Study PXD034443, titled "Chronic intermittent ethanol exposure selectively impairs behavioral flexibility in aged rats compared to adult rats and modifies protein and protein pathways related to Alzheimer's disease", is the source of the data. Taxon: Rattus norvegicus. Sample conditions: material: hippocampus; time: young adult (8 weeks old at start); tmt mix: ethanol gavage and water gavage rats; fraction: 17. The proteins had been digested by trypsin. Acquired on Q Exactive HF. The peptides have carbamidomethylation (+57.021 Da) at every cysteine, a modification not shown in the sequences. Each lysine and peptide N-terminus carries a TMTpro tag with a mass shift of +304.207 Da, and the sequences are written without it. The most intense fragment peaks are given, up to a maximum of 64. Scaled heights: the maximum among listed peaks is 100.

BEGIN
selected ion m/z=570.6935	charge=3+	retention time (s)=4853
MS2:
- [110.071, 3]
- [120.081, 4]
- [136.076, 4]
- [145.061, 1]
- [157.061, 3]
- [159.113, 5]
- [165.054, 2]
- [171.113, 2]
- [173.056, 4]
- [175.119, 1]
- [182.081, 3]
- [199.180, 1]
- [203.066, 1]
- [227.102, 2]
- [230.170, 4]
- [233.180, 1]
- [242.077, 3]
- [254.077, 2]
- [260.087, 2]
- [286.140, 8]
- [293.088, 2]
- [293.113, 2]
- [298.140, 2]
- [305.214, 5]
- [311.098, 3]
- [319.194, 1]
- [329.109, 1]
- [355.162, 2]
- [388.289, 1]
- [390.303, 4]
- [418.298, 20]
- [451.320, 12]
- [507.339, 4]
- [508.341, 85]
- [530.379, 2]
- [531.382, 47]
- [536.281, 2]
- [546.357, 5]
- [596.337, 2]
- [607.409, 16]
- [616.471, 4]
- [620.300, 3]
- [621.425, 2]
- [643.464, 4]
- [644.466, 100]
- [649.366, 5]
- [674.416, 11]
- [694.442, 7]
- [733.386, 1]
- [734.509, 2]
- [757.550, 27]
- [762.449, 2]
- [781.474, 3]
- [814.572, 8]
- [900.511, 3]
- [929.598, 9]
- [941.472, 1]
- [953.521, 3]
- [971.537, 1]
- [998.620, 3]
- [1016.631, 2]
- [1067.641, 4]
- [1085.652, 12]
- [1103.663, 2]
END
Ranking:
1) ILIIGN(deam)SSVGK 40%
2) LLIIGN(deam)SSVGK 40%
3) LLLIGN(deam)SSVGK 20%
Peak labels (best match):
451.32: y1 +K
508.34: y2 +G
607.41: y3 +V
694.44: y4 +S
781.47: y5 +S
953.52: y7 +GN(deam)
418.30: b1 +I
531.38: b2 +L
644.47: b3 +I
757.55: b4 +I
814.57: b5 +G
929.60: b6 +N(deam)
1016.63: b7 +S
1103.66: b8 +S
998.62: b7-H2O
1085.65: b8-H2O
390.30: a1
616.47: a3
145.06: internal-GN(deam)-CO
171.11: internal-IG
173.06: internal-GN(deam)
203.07: internal-N(deam)S
242.08: internal-GN(deam)S-H2O
260.09: internal-GN(deam)S
286.14: internal-IGN(deam)
305.21: cleaved tag